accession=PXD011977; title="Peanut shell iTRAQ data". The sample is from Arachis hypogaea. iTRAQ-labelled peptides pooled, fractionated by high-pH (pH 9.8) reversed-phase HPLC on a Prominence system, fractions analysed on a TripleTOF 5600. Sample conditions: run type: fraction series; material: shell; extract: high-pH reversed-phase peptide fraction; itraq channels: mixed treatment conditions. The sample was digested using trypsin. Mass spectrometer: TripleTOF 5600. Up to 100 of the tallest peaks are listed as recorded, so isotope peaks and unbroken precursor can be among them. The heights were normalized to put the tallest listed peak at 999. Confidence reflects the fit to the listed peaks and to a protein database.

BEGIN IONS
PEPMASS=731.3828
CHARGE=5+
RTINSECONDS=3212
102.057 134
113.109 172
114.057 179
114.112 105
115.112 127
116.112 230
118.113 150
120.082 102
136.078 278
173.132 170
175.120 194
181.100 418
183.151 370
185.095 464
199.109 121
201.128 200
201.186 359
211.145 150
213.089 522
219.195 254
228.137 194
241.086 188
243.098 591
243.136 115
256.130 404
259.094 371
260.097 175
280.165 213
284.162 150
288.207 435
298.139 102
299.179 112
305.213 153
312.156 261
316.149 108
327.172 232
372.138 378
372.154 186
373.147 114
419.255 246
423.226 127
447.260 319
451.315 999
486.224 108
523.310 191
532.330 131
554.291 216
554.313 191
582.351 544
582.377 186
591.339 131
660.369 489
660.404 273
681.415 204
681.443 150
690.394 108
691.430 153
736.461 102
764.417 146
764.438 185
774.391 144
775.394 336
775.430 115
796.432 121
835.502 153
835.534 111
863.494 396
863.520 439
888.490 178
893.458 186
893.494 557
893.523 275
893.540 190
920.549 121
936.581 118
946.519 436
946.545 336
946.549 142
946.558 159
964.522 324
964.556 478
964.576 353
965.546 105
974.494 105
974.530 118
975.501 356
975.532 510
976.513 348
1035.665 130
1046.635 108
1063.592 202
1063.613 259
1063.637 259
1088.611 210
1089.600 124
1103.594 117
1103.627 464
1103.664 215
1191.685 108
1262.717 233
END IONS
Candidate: (+42.01)-AAAAARPIVTVQALEGDMATDSAPTVPLPDVMK(+304.21)
How sure: 90%
Error: -10.5 ppm
Bond coverage: 15 of 32
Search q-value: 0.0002
Precursor neutral mass: 3651.878 Da
Residues whose order the peaks leave open: A1-A2, A5-R6, P7-I8, L14-V26, P27-L28, P29-D30
Fragment ions:
imm. E: 102.057
tag reporter: 113.109
tag reporter: 114.112
tag reporter: 115.112
tag reporter: 116.112
tag reporter: 118.113
b2: 185.095
a3: 228.137
b3: 256.130
whole tag: 305.213
PDV internal: 312.156
b4: 327.172
PLPD internal: 423.226
y5++: 447.260
y1: 451.315
b11-H2O++: 523.310
b6: 554.313
y2: 582.351
y3: 681.415
b8: 764.438
b9: 863.520
y5: 893.494
b10-H2O: 946.549
b10: 964.556
b11: 1063.637
y7: 1103.627
b12: 1191.685
b13: 1262.717